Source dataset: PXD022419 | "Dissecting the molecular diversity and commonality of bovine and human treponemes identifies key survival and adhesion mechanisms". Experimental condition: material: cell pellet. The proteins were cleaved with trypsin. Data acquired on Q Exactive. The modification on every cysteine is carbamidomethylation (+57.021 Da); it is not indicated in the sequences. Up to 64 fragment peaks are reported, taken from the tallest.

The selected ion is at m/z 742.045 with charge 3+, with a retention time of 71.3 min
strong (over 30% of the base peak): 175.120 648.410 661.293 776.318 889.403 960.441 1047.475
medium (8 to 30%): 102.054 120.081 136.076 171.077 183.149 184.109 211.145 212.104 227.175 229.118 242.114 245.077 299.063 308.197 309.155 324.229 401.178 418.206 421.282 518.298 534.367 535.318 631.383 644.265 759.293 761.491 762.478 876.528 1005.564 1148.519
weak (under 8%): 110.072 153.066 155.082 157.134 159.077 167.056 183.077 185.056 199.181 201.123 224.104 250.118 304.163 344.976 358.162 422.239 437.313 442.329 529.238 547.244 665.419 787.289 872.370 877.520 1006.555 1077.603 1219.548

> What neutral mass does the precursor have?
Computed: 2223.113 Da. Method: (m/z − 1.00728) × 3.

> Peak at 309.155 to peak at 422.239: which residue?
A difference of 113.084 is observed; it matches leucine or isoleucine (L/I), residue mass 113.084.

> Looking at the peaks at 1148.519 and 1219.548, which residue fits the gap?
A gap of 71.029 fits alanine (A), residue mass 71.037.

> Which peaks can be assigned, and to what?
175.120 = y1, 304.163 = y2, 418.206 = y3, 547.244 = y4, 661.293 = y5, 776.318 = y6, 889.403 = y7, 960.441 = y8, 1047.475 = y9, 1148.519 = y10, 1219.548 = y11, 212.104 = b2, 309.155 = b3, 422.239 = b4, 535.318 = b5, 648.410 = b6, 761.491 = b7, 876.528 = b8, 1005.564 = b9, 401.178 = y3-NH3, 529.238 = y4-H2O, 644.265 = y5-NH3, 759.293 = y6-NH3, 872.370 = y7-NH3, 518.298 = b5-NH3, 631.383 = b6-NH3, 184.109 = a2, 159.077 = internal SA, 183.149 = internal PI-CO, 199.181 = internal IL-CO, 201.123 = internal LD-CO, 211.145 = internal PI, 227.175 = internal IL, 229.118 = internal LD, 245.077 = internal DE, 308.197 = internal PPI, 324.229 = internal PIL, 358.162 = internal LDE, 421.282 = internal PPIL, 437.313 = internal PILI, 534.367 = internal PPILI, 102.054 = immonium E

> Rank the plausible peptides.
NPPILILDEATSALDNENER
Confidence: secure, 99%
Runners-up: n/a

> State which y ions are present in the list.
y1, y2, y3, y4, y5, y6, y7, y8, y9, y10 and y11.

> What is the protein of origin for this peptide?
Uncharacterized ABC transporter ATP-binding protein YwjA (ywjA, A0A0B7GYR9, Treponema phagedenis), residues 503 to 522 (shared; other genes: 1).

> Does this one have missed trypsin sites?
There are none.